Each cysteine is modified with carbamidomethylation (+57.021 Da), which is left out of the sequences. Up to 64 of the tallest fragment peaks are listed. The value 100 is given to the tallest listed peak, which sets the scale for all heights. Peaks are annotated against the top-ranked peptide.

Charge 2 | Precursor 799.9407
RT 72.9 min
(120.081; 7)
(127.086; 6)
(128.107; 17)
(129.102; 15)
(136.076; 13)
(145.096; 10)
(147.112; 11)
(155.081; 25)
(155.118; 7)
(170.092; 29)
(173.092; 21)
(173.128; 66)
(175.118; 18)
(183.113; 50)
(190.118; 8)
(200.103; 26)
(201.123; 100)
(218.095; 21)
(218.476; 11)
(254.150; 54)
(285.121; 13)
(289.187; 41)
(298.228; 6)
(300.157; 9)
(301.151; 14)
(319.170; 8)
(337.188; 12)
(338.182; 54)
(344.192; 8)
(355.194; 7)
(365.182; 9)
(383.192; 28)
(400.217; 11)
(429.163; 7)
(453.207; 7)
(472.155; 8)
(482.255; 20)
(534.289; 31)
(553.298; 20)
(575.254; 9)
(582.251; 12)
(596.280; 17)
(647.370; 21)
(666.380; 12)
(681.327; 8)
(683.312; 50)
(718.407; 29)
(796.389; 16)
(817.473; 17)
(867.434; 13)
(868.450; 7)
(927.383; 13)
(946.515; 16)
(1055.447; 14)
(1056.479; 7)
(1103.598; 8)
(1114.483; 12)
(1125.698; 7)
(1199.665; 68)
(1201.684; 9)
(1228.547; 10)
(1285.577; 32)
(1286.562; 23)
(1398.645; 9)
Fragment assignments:
y(1)-H2O 129.10
y(1) 147.11
a(2) 173.13
b(2)-H2O 183.11
b(2) 201.12
b(3)-H2O 254.15
int. EVA 300.16
int. TAQ 301.15
b(4)-NH3 383.19
b(4) 400.22
int. PGVEV 482.26
y(5) 534.29
int. PGVEVA 553.30
y(6) 647.37
y(7) 718.41
y(8) 817.47
y(9) 946.52
y(12) 1199.67
Match: VTAQPGVEVAISSNVK
Probability: 99%
Next best: -
Calculated monoisotopic mass: 1597.8675 Da
Mass error: -0.4 ppm
Intensity explained: 46%
Cleavages seen: 8 of 15
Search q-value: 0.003
Organism: Aspergillus fumigatus
Residues whose order the peaks leave open: V1-T2, A3-Q4, P5-V7, S12-V15
Likely co-fragmented peptide: ISIGGGSCAISGGYGSR (2+, m/z 799.88): y(1) 175.12, y(3) 319.17, y(6) 596.28, y(7) 683.31, y(8) 796.39, y(9) 867.43, y(15) 1398.65

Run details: The analysed material came from Aspergillus fumigatus CEA10. Sample details: strain: CEA10; extract: SDS buffer extract. Cleavage enzyme: trypsin. MS instrument: Q Exactive HF.